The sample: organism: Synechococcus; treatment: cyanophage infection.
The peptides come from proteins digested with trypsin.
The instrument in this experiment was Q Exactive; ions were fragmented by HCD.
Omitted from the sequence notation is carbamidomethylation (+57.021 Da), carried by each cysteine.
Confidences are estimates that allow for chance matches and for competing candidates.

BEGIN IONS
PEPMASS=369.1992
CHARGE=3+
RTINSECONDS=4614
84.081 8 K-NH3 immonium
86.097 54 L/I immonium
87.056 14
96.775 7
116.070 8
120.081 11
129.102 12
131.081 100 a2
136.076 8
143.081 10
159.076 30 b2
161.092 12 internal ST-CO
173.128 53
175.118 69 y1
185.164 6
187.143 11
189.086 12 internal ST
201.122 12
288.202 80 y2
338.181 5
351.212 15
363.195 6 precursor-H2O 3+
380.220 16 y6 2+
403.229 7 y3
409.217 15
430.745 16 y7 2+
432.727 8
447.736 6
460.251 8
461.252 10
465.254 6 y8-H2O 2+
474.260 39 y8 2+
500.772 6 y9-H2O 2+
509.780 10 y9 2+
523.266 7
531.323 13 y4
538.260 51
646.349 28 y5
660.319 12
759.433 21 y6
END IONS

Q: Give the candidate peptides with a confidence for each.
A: SASTLDKDLR [very high, 99%]